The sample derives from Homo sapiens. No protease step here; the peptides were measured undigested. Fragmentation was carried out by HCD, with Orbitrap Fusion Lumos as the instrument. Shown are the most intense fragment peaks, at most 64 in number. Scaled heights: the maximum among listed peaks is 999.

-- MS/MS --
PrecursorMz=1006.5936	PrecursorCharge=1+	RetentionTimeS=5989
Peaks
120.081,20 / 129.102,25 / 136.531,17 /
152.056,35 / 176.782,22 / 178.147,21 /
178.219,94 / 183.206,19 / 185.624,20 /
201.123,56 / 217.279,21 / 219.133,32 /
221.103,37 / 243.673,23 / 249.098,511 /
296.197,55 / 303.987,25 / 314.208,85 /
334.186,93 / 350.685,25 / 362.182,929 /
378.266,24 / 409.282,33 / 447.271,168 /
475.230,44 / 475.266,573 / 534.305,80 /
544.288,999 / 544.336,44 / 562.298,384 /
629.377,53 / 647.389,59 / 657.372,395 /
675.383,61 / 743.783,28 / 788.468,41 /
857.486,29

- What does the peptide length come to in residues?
  9 residues in total.

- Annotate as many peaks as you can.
  y(2)-H2O+ (201.123); y(2)+ (219.133); a(2)+ (221.103); b(2)+ (249.098); y(3)-H2O+ (314.208); a(3)+ (334.186); b(3)+ (362.182); a(4)+ (447.271); b(4)+ (475.266); a(5)+ (534.305); b(5)-H2O+ (544.288); b(5)+ (562.298); a(6)+ (647.389); b(6)-H2O+ (657.372); b(6)+ (675.383); b(7)+ (788.468); b(8)-H2O+ (857.486)

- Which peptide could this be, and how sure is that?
  (-17.03)-QHLLSIISL 99%